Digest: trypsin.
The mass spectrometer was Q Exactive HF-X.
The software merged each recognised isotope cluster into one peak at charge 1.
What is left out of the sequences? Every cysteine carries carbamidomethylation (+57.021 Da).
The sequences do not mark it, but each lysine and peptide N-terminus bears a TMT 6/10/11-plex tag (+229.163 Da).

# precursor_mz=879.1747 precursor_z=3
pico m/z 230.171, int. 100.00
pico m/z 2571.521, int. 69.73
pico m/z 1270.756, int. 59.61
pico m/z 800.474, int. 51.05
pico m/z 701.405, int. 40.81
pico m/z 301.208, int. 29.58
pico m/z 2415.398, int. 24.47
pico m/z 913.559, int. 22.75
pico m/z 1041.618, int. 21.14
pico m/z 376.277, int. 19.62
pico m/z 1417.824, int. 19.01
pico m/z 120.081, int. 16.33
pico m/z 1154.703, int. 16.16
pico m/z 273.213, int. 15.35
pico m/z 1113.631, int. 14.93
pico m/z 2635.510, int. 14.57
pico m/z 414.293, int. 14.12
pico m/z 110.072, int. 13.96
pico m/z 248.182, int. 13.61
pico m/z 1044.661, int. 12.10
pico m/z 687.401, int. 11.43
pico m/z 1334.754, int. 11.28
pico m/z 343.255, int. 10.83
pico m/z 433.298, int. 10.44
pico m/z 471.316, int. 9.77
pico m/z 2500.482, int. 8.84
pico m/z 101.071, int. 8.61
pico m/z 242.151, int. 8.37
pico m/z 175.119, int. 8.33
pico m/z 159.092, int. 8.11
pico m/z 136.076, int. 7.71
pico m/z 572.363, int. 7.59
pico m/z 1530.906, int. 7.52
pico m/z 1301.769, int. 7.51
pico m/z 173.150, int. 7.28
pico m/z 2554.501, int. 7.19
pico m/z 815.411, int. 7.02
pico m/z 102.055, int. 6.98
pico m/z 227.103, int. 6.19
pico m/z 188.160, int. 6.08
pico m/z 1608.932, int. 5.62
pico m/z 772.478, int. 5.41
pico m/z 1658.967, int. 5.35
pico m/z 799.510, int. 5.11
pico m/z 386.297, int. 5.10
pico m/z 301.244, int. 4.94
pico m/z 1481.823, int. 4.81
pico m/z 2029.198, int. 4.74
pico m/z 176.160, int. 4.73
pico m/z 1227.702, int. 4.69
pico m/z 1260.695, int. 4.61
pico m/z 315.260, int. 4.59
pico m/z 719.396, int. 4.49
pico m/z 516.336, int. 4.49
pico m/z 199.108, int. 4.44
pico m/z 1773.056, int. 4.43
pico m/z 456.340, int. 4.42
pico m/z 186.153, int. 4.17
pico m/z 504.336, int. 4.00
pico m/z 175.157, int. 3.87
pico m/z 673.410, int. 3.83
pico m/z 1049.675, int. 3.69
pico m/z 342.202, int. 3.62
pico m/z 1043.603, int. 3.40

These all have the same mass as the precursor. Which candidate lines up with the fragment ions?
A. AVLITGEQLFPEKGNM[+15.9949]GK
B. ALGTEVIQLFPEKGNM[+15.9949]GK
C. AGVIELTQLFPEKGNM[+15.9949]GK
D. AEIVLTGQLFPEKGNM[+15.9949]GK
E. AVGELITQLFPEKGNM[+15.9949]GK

The answer is B.

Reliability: 0.99
Interpreted peaks:
y1+ +K	376.277
y2+ +G	433.298
y8+	1334.754
y9+ +F	1481.823
b1+ +A	301.208
b2+ +L	414.293
b3+ +G	471.316
b4+ +T	572.363
b5+ +E	701.405
b6+ +V	800.474
b7+ +I	913.559
b8+ +Q	1041.618
b9+ +L	1154.703
b10+ +F	1301.769
y3-CH4SO+	516.336
y5-CH4SO+	687.401
y6-CH4SO+	1044.661
y8-CH4SO+	1270.756
y9-CH4SO+	1417.824
y10-CH4SO+	1530.906
y11-CH4SO+	1658.967
a1+	273.213
a2+	386.297
a5+	673.410
a6+	772.478
precursor+	2635.510
int. EVI	342.202
Q immonium	101.071
E immonium	102.055
F immonium	120.081
whole tag	230.171